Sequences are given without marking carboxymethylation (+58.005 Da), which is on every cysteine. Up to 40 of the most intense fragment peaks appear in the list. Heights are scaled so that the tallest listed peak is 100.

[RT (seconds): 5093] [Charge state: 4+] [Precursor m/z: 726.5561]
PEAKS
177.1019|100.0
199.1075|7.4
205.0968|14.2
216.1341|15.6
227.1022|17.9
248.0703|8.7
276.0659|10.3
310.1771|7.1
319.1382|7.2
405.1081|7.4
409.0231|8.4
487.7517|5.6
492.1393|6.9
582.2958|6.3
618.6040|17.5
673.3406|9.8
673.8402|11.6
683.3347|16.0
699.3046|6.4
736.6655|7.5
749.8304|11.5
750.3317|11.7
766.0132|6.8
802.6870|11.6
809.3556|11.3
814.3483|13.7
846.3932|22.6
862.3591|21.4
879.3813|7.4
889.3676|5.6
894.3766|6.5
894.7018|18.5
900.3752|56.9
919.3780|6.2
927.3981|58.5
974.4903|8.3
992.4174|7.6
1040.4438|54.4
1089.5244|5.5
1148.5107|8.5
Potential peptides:
#1 GFNCESKPEPEETCFDKYTGNTYK 99%
Modifications: only the fixed ones | Elemental formula: C125H179N29O47S2 | Theoretical neutral mass: 2902.1950 Da | Intensity explained: 82% | Bond coverage: 14 of 23 | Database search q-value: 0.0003 | Taxon: Mus musculus | Observed mass: 2902.195 Da | Order not shown by the fragments: G1-F2, C4-S6, P8-E9, P10-E11, C14-F15, G20-T22, Y23-K24
Labelled peaks: 310.1771 y2, 582.2958 y5, 683.3347 y6, 846.3932 y7, 974.4903 y8, 487.7517 y8++, 1089.5244 y9, 699.3046 y11++, 749.8304 y12++, 814.3483 y13++, 927.3981 y15++, 618.6040 y15+++, 1040.4438 y17++, 736.6655 y18+++, 862.3591 y21+++, 900.3752 y22+++, 205.0968 b2, 319.1382 b3, 177.1019 a2, 199.1075 int(PE-CO), 216.1341 int(SK), 227.1022 int(PE), 248.0703 int(NC-CO), 276.0659 int(NC), 405.1081 int(NCE), 492.1393 int(NCES), 750.3317 y12++ iso1

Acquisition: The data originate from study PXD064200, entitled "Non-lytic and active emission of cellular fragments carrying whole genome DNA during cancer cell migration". The sample was sourced from Mus musculus. Digestion was done with trypsin. Instrument | Orbitrap Fusion.